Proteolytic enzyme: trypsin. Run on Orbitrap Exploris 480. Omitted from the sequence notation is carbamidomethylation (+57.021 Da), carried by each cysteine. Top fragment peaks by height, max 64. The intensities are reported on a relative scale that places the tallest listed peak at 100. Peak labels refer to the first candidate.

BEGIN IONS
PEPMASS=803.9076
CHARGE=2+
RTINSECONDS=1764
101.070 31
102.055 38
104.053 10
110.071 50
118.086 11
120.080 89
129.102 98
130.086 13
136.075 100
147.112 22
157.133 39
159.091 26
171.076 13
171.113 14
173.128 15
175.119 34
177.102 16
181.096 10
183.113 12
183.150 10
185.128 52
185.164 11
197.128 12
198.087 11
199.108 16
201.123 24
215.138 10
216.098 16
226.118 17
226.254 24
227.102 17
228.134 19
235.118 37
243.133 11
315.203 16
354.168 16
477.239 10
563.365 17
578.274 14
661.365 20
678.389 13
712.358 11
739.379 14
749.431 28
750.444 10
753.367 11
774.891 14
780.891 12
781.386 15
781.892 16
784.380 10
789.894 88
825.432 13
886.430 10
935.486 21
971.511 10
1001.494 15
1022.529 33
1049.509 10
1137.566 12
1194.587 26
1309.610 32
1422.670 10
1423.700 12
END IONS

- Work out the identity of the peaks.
  175.119 (y1 +R), 563.365 (y4 +IFK), 678.389 (y5 +D), 749.431 (y6 +A), 1022.529 (y8 +SW), 1137.566 (y9 +D), 1194.587 (y10 +G), 1309.610 (y11 +D), 185.128 (b2 +LA), 661.365 (y5-NH3), 157.133 (a2), 120.080 (imm(F)), 159.091 (imm(W))

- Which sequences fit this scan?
  * LALDGDSWADIFKR (0.90)